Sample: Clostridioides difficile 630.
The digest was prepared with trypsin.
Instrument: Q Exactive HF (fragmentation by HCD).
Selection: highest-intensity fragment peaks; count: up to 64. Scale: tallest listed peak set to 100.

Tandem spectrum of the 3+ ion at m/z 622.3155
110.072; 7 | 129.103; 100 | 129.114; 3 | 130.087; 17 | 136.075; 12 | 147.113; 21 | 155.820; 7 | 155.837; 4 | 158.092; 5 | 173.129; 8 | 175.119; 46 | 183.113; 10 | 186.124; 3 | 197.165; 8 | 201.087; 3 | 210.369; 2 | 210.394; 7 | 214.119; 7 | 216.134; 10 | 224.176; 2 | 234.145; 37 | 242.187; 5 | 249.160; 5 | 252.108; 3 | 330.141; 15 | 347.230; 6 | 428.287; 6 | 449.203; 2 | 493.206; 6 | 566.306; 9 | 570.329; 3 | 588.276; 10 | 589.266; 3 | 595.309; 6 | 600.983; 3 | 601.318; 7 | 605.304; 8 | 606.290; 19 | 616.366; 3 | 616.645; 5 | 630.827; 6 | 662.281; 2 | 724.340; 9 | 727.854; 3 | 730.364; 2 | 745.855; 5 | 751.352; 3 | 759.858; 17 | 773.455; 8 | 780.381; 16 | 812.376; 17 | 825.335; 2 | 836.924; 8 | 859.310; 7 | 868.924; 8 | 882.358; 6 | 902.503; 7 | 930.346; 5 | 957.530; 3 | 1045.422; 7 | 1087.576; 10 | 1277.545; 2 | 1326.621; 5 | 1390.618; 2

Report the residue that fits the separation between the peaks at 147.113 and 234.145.
For a gap of 87.032, the match is serine (S), with residue mass 87.032.

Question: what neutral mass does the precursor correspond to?
1863.925 Da, from (m/z − 1.00728) × 3.

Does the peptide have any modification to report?
Yes (oxidation on M4).

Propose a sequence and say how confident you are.
KLTM(ox)DEIREEGEAISK
Probability correct: 99%

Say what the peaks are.
129.103 y_1-H2O+; 234.145 y_2+; 147.113 y_1+; 759.858 b_13++; 812.376 y_14++; 130.087 y_1-NH3+; 780.381 y_14-CH4SO++; 216.134 y_2-H2O+; 588.276 b_5-NH3+; 566.306 y_10++; 724.340 b_12++; 836.924 y_15-CH4SO++; 868.924 y_15++; 630.827 y_11++; 347.230 y_3+; 616.645 prec-NH3+++; 242.187 b_2+; 600.983 prec-CH4SO+++; 129.114 R immonium; 751.352 b_13-NH3++; 224.176 b_2-H2O+

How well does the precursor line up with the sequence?
The calculated m/z is 622.3155, so the error is -0.1 ppm.

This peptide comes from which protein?
Thiamine biosynthesis protein ThiH (thiH_2, A0AAX3H2J0), residues 103 to 118 (other genes whose proteins hold it: 1).